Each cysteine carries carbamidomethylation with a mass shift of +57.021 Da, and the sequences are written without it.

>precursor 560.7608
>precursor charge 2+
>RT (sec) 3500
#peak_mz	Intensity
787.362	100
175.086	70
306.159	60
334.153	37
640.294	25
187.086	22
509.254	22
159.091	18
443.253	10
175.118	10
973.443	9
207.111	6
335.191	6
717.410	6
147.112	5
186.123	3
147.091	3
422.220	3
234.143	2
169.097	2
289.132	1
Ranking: {"FWFMSSTSK": "very high"}
Modifications: none; Chemical formula: C53H73N11O14S; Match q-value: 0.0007; Measured neutral mass: 1119.507 Da
Identified fragments:
y1 147.112
Imm-W 159.091
y2 234.143
a2 306.159
b2 334.153
y3 335.191
y4 422.220
y5 509.254
y6 640.294
y7 787.362
y8 973.443

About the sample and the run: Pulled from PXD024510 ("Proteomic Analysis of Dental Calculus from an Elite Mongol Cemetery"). Dental calculus demineralised and proteins extracted by SP3 modified for calculus, trypsin digestion; nanoLC on C18 HSS T3 column, Q Exactive or Q Exactive HF, data-dependent top-12 HCD. Sample details: organism: Homo sapiens; material: dental calculus (archaeological); extract: SP3 protein extraction, trypsin digest. The protein sample was treated with trypsin for digestion.